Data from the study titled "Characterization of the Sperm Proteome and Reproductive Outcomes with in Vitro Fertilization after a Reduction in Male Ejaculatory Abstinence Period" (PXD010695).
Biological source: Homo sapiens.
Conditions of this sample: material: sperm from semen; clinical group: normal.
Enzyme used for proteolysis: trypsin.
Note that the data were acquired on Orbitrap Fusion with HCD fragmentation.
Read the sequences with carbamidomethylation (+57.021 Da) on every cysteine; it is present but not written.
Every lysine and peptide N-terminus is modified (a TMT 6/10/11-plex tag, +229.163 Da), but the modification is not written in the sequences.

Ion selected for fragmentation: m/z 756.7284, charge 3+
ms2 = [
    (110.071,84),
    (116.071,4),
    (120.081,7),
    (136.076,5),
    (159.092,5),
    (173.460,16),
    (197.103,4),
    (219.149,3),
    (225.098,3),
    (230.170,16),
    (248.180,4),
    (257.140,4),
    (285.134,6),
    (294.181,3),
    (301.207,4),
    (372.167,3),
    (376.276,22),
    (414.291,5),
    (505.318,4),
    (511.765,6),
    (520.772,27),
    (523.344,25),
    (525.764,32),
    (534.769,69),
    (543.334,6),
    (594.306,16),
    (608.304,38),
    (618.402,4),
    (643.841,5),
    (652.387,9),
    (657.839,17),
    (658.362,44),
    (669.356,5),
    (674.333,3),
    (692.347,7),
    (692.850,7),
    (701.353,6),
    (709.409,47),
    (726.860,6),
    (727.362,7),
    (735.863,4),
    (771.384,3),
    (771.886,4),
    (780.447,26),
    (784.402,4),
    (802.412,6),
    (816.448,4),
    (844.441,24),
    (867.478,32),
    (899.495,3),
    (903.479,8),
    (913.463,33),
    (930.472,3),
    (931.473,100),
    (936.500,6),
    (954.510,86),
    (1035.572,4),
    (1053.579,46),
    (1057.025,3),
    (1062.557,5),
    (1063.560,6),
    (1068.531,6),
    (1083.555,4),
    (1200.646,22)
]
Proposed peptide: AIEDWSHFVSSAGEFK (near certain, 99%)
PTMs: only the fixed ones
Chemical formula: C99[13C]8H156N22[15N]2O30
Theoretical neutral mass: 2267.1628 Da
Matched intensity: 86%
Protein: Sperm microtubule inner protein 8 (SPMIP8, Q6URK8)
Organism: Homo sapiens
Annotation:
b6	931.473
y7	954.510
imm(H)	110.071
b7^2+	534.769
y4	709.409
y8	1053.579
b4	658.362
b8^2+	608.304
b6-H2O	913.463
y6	867.478
b7-H2O^2+	525.764
y5	780.447
y2	523.344
b5	844.441
y1	376.276
y9	1200.646
b9^2+	657.839
whole tag	230.170
y3	652.387
a6	903.479
b10-H2O^2+ 13C	692.850
imm(F)	120.081
b10-H2O^2+	692.347
b10^2+	701.353
b7	1068.531
b3	543.334
y7-H2O	936.500
int HF	285.134
imm(W)	159.092
y10^2+	669.356
b2	414.291
b1	301.207
y8-H2O	1035.572
int HF-CO	257.140
int SH-CO	197.103
b11-H2O^2+	735.863
a5	816.448
b12-H2O^2+ 13C	771.886
b12-H2O^2+	771.384
int SH	225.098
int SHF	372.167